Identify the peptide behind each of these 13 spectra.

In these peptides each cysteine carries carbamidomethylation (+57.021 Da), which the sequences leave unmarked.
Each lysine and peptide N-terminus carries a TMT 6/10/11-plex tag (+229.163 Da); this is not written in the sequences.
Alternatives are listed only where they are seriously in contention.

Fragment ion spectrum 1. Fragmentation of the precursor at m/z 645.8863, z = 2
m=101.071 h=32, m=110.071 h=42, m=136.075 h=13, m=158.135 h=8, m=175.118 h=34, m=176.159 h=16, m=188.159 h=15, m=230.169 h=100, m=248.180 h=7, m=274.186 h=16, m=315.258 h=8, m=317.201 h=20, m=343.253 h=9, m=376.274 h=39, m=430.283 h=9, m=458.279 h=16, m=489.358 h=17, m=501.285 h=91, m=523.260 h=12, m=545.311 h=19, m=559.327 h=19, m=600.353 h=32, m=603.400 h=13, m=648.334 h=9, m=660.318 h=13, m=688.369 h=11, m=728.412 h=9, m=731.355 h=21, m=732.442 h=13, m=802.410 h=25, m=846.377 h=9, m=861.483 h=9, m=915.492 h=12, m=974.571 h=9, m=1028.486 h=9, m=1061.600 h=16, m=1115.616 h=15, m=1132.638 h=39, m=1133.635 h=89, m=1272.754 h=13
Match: LSEENIK
Reliability: very strong
Mods: only the fixed ones
Error: -1.2 ppm
Matched peaks:
230.169: cleaved tag
376.274: y1
802.410: b5
559.327: b3
489.358: y2
732.442: y4
603.400: y3
915.492: b6
688.369: b4
430.283: b2
343.253: b1
861.483: y5
315.258: a1

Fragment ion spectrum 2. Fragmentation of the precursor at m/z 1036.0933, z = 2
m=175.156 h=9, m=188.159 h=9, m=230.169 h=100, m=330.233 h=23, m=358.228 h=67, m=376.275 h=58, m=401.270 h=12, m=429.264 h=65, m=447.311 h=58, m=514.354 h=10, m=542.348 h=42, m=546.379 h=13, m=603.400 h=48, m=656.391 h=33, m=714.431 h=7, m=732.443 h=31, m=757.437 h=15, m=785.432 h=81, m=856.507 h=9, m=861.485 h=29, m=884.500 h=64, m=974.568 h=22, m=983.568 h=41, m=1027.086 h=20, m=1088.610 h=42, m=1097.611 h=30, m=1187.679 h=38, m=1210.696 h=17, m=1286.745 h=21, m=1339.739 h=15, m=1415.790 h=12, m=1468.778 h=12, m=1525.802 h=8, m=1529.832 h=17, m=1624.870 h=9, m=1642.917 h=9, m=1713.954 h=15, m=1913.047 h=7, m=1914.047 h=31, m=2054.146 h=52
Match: QALNEVVNLEEGVAK
Reliability: very strong
Mods: only the fixed ones
Error: -0.3 ppm
Matched peaks:
230.169: cleaved tag
785.432: b5
358.228: b1
429.264: b2
884.500: b6
447.311: y2
376.275: y1
603.400: y4
1088.610: y8
542.348: b3
983.568: b7
1187.679: y9
656.391: b4
732.443: y5
1097.611: b8
861.485: y6
330.233: a1
974.568: y7
1286.745: y10
1027.086: precursor-H2O^2
1529.832: y12
1210.696: b9
757.437: a5
1713.954: y14
1339.739: b10
546.379: y3
401.270: a2
1468.778: b11
1415.790: y11
514.354: a3
856.507: a6
1624.870: b13
1642.917: y13
1525.802: b12
714.431: y5-H2O

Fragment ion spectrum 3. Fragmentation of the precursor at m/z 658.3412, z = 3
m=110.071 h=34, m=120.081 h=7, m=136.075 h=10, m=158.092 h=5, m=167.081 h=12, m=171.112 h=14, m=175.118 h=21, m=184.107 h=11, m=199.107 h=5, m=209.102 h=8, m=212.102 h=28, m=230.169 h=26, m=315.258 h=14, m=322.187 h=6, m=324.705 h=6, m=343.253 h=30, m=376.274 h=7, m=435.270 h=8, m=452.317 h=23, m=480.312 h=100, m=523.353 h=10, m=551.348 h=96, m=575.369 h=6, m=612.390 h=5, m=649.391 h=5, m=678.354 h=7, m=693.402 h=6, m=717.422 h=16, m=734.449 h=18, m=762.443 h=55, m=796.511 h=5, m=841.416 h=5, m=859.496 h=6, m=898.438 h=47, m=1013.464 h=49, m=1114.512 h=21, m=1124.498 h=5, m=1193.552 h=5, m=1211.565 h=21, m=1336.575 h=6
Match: IHAPNPTDGYNEIFR
Reliability: very strong
Mods: only the fixed ones
Error: +0.6 ppm
Matched peaks:
480.312: b2
551.348: b3
762.443: b5
1013.464: y8
898.438: y7
110.071: imm H
343.253: b1
212.102: internal-PN
230.169: cleaved tag
452.317: a2
175.118: y1
1211.565: y10
1114.512: y9
734.449: a5
171.112: internal-PT-CO
315.258: a1
184.107: internal-PN-CO
523.353: a3
136.075: imm Y
435.270: y3
209.102: internal-HA
120.081: imm F
678.354: y5
859.496: b6
322.187: y2
324.705: b4^2
199.107: internal-PT
841.416: y6
1193.552: y10-H2O
158.092: y1-NH3

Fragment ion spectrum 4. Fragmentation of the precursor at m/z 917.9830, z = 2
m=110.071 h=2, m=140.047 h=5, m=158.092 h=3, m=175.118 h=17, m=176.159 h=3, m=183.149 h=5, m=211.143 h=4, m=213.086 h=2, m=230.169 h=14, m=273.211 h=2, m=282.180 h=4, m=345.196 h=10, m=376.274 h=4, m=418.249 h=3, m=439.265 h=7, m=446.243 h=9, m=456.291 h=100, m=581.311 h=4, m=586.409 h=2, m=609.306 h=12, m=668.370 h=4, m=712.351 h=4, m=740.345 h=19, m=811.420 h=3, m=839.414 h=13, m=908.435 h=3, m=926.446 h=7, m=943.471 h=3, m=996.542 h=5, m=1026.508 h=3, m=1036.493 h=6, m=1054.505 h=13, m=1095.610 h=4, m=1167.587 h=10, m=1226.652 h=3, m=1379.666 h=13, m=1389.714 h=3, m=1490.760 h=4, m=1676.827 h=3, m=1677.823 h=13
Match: DTYMVSQLPDPLAR
Reliability: very strong
Mods: only the fixed ones
Error: +0.9 ppm
Matched peaks:
456.291: y4
740.345: b4
175.118: y1
230.169: cleaved tag
839.414: b5
1054.505: b7
1379.666: b10
609.306: b3
1167.587: b8
345.196: b1
446.243: b2
439.265: y4-NH3
926.446: b6
1036.493: b7-H2O
996.542: y9
183.149: internal-LP-CO
668.370: y6
1490.760: y13
211.143: internal-LP
1095.610: y10
712.351: a4
581.311: a3
282.180: internal-PLA
1389.714: y12
1226.652: y11
418.249: a2
1026.508: a7
908.435: b6-H2O
811.420: a5
158.092: y1-NH3
213.086: internal-PD

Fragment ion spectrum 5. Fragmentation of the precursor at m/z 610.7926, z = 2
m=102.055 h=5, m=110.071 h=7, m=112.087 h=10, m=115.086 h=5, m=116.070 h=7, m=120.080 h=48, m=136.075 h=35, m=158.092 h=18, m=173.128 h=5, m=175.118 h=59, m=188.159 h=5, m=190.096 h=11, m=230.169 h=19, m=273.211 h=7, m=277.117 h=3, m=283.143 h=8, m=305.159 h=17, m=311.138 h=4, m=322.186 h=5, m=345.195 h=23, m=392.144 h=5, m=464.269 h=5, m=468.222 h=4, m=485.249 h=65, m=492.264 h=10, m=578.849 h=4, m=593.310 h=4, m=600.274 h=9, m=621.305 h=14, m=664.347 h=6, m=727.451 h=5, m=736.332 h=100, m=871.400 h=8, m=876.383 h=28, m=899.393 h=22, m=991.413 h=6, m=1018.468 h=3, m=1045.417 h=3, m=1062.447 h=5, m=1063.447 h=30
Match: DFEDYFR
Reliability: very strong
Mods: only the fixed ones
Error: -0.5 ppm
Matched peaks:
736.332: b4
485.249: y3
175.118: y1
120.080: imm F
136.075: imm Y
876.383: y6
345.195: b1
899.393: b5
230.169: cleaved tag
158.092: y1-NH3
305.159: y2-NH3
621.305: b3
112.087: imm R-NH3
492.264: b2
600.274: y4
871.400: a5
283.143: internal-YF-CO
464.269: a2
322.186: y2
392.144: internal-FED
102.055: imm E
468.222: y3-NH3
593.310: a3
311.138: internal-YF
277.117: internal-FE

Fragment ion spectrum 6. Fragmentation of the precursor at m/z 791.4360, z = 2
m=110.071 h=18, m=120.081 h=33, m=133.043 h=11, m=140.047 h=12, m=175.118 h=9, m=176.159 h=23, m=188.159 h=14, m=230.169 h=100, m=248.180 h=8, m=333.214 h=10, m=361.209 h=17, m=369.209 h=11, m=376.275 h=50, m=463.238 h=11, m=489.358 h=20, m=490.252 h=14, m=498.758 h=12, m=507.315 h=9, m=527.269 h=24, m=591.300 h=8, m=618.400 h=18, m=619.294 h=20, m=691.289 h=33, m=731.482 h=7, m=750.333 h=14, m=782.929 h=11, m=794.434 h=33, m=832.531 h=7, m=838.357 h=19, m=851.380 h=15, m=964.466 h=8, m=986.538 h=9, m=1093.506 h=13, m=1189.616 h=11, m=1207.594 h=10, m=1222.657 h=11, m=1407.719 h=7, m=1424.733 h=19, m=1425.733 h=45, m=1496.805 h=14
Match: MEEMTIEIK
Reliability: very strong
Mods: only the fixed ones
Error: +0.9 ppm
Matched peaks:
230.169: cleaved tag
376.275: y1
619.294: b3
489.358: y2
618.400: y3
361.209: b1
851.380: b5
490.252: b2
750.333: b4
1093.506: b7
333.214: a1
591.300: a3
964.466: b6
832.531: y5
731.482: y4

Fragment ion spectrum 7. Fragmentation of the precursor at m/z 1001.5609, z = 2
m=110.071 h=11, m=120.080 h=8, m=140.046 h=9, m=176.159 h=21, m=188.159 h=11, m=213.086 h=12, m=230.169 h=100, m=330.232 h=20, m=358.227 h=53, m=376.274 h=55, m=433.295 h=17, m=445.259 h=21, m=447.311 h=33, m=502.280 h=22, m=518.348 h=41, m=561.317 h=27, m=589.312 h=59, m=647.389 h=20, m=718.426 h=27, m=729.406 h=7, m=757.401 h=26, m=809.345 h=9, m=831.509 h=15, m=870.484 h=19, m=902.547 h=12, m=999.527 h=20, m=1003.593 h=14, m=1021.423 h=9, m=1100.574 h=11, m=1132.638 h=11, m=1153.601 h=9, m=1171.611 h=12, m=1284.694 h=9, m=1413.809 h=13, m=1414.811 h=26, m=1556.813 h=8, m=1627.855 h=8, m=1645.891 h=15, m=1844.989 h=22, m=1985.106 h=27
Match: QSGSPALETALAEAAK
Reliability: very strong
Mods: only the fixed ones
Error: -3.8 ppm
Matched peaks:
230.169: cleaved tag
589.312: b4
376.274: y1
358.227: b1
518.348: y3
447.311: y2
561.317: a4
718.426: y5
757.401: b6
502.280: b3
445.259: b2
330.232: a1
999.527: b8
647.389: y4
870.484: b7
831.509: y6
1003.593: y8
1413.809: y12
902.547: y7
1171.611: b10
1100.574: b9
1132.638: y9
1284.694: b11
1153.601: b10-H2O
1627.855: y15-NH3
729.406: a6

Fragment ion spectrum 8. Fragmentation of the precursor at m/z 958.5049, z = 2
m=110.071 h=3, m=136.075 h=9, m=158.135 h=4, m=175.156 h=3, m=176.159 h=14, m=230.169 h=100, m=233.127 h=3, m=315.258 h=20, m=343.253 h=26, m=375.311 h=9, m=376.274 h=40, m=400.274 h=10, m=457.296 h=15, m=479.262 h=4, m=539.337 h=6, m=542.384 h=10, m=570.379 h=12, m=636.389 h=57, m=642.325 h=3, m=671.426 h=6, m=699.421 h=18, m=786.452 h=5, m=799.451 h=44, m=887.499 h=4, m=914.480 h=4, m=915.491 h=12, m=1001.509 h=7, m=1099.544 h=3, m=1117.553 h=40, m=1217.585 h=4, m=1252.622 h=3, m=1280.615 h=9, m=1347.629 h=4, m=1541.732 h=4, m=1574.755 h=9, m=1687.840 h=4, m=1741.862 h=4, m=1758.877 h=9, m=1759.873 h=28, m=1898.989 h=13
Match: LGGLESESDYPYK
Reliability: very strong
Mods: only the fixed ones
Error: -1.5 ppm
Matched peaks:
230.169: cleaved tag
636.389: y3
799.451: y4
376.274: y1
1117.553: b9
343.253: b1
315.258: a1
699.421: b5
457.296: b3
915.491: b7
570.379: b4
542.384: a4
400.274: b2
1280.615: b10
136.075: imm Y
1001.509: y6
539.337: y2
671.426: a5
786.452: b6
1217.585: y8
887.499: a7
914.480: y5
1252.622: a10
1099.544: b9-H2O

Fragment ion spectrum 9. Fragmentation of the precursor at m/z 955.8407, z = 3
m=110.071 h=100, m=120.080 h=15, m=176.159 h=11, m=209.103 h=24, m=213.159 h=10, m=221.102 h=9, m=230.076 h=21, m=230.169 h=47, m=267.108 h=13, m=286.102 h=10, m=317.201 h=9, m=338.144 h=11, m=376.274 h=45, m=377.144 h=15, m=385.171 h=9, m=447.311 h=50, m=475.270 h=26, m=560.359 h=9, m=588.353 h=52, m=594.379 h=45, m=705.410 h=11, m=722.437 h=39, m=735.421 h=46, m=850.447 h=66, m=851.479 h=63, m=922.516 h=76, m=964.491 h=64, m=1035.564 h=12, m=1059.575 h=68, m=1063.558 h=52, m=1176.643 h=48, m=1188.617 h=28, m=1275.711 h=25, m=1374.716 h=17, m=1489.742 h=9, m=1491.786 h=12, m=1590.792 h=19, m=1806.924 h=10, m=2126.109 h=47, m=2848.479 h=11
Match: SGTIFDNVLVTDSVEHAEQFAK
Reliability: very strong
Mods: only the fixed ones
Error: +1.4 ppm
Matched peaks:
110.071: imm H
922.516: y6
1059.575: y7
850.447: b6
964.491: b7
851.479: y5
588.353: b4
1063.558: b8
447.311: y2
1176.643: b9
230.169: cleaved tag
735.421: b5
376.274: y1
594.379: y3
722.437: y4
1188.617: y8
475.270: b3
1275.711: b10
209.103: internal-HA
230.076: internal-DN
1590.792: y12
1374.716: y10
377.144: internal-FDN
120.080: imm F
267.108: internal-EH
1035.564: a8
1491.786: b12
705.410: y4-NH3
338.144: internal-EHA
1806.924: b15
213.159: internal-VL
317.201: b1
560.359: a4
1489.742: y11

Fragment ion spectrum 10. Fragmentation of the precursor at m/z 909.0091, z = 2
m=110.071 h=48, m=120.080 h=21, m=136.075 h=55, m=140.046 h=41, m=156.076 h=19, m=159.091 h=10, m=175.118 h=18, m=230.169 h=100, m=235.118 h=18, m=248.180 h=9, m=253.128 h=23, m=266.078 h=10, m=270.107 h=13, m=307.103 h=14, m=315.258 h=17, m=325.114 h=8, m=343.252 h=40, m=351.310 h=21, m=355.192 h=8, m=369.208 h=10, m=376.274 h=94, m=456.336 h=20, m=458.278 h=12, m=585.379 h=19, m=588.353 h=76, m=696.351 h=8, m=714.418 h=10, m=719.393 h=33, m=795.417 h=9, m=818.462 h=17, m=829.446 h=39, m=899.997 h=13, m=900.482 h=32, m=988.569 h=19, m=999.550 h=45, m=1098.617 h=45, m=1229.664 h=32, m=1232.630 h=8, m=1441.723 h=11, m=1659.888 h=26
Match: LLEEDAVVMPDK
Reliability: very strong
Mods: only the fixed ones
Error: -1.2 ppm
Matched peaks:
230.169: cleaved tag
376.274: y1
588.353: y3
999.550: b7
1098.617: b8
343.252: b1
829.446: b5
719.393: y4
1229.664: b9
900.482: b6
456.336: b2
585.379: b3
988.569: y7
315.258: a1
818.462: y5
899.997: precursor-H2O^2
714.418: b4
1232.630: y9

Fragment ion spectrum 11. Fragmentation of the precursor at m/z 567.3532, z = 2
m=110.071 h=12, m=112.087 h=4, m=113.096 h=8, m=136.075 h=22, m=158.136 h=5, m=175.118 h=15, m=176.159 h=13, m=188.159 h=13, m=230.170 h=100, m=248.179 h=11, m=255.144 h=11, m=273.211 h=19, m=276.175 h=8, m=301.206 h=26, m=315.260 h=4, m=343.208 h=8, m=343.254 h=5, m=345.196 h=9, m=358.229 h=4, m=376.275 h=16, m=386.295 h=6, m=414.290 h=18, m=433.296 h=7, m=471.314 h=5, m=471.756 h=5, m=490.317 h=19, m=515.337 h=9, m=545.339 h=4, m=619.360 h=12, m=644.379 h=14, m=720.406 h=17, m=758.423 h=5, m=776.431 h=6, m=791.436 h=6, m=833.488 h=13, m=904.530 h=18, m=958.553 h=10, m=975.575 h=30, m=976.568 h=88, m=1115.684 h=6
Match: ALTEGGK
Reliability: strong
Mods: only the fixed ones
Error: +5.4 ppm
Matched peaks:
230.170: cleaved tag
301.206: b1
490.317: y3
273.211: a1
414.290: b2
720.406: y5
376.275: y1
644.379: b4
833.488: y6
619.360: y4
515.337: b3
433.296: y2
386.295: a2
758.423: b6

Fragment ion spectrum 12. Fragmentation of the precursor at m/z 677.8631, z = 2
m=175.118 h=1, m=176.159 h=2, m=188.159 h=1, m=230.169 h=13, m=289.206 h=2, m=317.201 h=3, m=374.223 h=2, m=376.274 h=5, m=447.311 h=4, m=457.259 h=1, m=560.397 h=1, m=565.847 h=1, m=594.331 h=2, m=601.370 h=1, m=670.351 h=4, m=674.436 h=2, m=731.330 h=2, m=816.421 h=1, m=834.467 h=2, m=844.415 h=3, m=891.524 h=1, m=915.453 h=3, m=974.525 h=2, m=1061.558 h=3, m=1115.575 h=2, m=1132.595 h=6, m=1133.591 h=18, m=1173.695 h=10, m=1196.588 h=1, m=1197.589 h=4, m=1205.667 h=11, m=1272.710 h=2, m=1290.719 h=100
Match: SGM(+15.99)CNLAK
Reliability: strong
Mods: oxidation on M3
Error: -2.5 ppm
Matched peaks:
230.169: cleaved tag
376.274: y1
447.311: y2
844.415: b6-CH4SO
317.201: b1
915.453: b7-CH4SO
731.330: b5-CH4SO
289.206: a1
974.525: y7-CH4SO
674.436: y4
834.467: y5
374.223: b2
560.397: y3
457.259: b3-CH4SO

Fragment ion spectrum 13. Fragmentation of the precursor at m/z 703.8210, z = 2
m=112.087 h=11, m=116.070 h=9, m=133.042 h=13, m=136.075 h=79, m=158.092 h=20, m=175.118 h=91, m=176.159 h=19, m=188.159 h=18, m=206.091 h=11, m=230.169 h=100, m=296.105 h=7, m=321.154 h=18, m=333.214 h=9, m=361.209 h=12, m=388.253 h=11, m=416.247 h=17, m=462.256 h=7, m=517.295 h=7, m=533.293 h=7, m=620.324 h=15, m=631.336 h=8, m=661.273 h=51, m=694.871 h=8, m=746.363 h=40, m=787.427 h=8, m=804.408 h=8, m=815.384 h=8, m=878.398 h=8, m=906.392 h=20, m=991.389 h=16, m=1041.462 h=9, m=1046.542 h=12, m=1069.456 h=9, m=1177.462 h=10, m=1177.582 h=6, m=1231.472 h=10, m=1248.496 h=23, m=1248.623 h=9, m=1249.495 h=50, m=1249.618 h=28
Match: WTNDCYYR
Reliability: very strong
Mods: only the fixed ones
Error: -0.9 ppm
Matched peaks:
230.169: cleaved tag
175.118: y1
136.075: imm Y
661.273: y4
746.363: b4
906.392: b5
158.092: y1-NH3
321.154: y2-NH3
416.247: b1
991.389: y7
133.042: imm C(cam)
112.087: imm R-NH3
388.253: a1
1069.456: b6
1041.462: a6
878.398: a5
631.336: b3
517.295: b2

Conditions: Species of origin: Nematostella vectensis. The peptides result from digestion with trypsin. Instrument = Q Exactive.